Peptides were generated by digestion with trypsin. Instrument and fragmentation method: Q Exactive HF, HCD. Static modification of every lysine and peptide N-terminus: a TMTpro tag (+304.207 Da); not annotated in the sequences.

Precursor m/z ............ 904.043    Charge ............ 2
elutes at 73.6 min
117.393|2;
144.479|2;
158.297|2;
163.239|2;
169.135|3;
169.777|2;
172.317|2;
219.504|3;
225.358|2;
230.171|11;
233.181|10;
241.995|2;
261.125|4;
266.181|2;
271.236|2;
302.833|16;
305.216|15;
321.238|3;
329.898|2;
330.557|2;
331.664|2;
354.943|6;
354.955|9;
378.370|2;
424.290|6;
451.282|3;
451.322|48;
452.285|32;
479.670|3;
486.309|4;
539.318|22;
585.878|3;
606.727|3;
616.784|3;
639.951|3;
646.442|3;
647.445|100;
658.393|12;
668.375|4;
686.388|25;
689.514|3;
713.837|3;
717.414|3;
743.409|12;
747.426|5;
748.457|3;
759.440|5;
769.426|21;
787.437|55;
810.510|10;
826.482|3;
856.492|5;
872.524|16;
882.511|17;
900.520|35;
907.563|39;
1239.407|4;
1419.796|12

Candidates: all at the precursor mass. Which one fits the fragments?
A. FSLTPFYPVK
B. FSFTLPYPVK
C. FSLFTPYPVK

B, that is, FSFTLPYPVK. Count of matched b and y ions: 5 for A, 9 for B and 7 for C.

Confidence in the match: very high, 99%
Peak labels: 451.322 -> y1, 647.445 -> y3, 810.510 -> y4, 907.563 -> y5, 452.285 -> b1, 539.318 -> b2, 686.388 -> b3, 787.437 -> b4, 900.520 -> b5, 668.375 -> b3-H2O, 769.426 -> b4-H2O, 882.511 -> b5-H2O, 424.290 -> a1, 658.393 -> a3, 759.440 -> a4, 872.524 -> a5, 261.125 -> internal-PY, 305.216 -> cleaved tag